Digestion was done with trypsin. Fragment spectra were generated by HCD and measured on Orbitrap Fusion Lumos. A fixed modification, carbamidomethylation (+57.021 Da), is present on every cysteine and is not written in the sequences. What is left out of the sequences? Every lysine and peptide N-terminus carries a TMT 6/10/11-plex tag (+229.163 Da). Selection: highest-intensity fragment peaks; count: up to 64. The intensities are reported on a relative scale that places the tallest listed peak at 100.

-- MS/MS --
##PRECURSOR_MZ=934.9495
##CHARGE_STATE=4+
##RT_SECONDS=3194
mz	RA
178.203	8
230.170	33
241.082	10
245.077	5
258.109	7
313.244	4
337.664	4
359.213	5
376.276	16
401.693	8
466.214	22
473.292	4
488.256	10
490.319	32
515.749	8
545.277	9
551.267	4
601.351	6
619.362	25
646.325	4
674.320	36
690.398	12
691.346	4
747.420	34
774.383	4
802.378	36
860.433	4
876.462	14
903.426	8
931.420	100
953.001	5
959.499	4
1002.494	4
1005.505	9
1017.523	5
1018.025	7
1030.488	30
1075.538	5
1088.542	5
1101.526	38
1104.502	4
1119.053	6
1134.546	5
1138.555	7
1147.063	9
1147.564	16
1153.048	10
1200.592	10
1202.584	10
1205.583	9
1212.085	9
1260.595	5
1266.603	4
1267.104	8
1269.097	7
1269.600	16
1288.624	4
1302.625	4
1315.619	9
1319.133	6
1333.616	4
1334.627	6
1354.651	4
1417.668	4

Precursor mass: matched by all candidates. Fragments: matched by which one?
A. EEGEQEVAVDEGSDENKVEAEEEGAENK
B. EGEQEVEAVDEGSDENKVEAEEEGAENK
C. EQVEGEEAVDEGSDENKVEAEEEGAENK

EEGEQEVAVDEGSDENKVEAEEEGAENK (A).

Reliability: very strong
Peak annotations: 376.28 -> y1, 490.32 -> y2, 619.36 -> y3, 690.40 -> y4, 747.42 -> y5, 876.46 -> y6, 1005.51 -> y7, 1134.55 -> y8, 1205.58 -> y9, 1334.63 -> y10, 953.00 -> y13^2, 1017.52 -> y14^2, 1147.06 -> y17^2, 1269.10 -> y19^2, 359.21 -> b1, 488.26 -> b2, 545.28 -> b3, 674.32 -> b4, 802.38 -> b5, 931.42 -> b6, 1030.49 -> b7, 1101.53 -> b8, 1200.59 -> b9, 1315.62 -> b10, 1266.60 -> b19^2, 473.29 -> y2-NH3, 601.35 -> y3-H2O, 1138.56 -> y17-NH3^2, 1202.58 -> y18-H2O^2, 1260.60 -> y19-NH3^2, 646.33 -> a4, 774.38 -> a5, 903.43 -> a6, 1002.49 -> a7, 245.08 -> int(DE), 258.11 -> int(EQ), 230.17 -> tag ion, 1018.03 -> y14^2+i, 1147.56 -> y17^2+i, 1267.10 -> b19^2+i, 1269.60 -> y19^2+i